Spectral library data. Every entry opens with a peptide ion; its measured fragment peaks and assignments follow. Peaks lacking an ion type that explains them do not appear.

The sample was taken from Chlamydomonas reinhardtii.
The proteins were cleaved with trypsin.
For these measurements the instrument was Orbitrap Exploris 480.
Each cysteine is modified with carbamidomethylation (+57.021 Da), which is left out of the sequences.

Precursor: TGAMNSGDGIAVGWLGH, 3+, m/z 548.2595
213.10/999 [y2]
569.28/967 [y5]
156.08/766 [y1]
326.18/478 [y3]
739.39/435 [y7]
668.35/340 [y6]
791.30/306 [b9]
159.09/203 [imm(W)]
773.29/194 [b9-H2O]
159.08/190 [b2]
512.26/188 [y4]
244.11/180 [int. GW]
230.11/168 [b3]
774.28/157 [b9-NH3]
171.11/121 [int. GI]
195.09/117 [y2-H2O]
904.38/100 [b10]
887.36/82 [b10-NH3]
957.41/76 [b11-H2O]
475.20/73 [b5]
343.18/73 [int. VGW]
216.11/68 [int. GW-CO]
975.42/66 [b11]
876.39/65 [a10]
886.38/62 [b10-H2O]
958.40/57 [b11-NH3]
414.21/56 [int. AVGW]
157.10/55 [int. VG]
734.28/54 [b8]
361.16/52 [b4]
246.09/39 [int. MN]
357.19/38 [int. GWL]
228.13/38 [int. AVG]
716.27/35 [b8-H2O]
334.68/34 [y6²⁺]
457.19/32 [b5-H2O]
202.08/30 [int. NS]
260.09/29 [int. SGD]
374.13/29 [int. NSGD]
Probability correct: 99%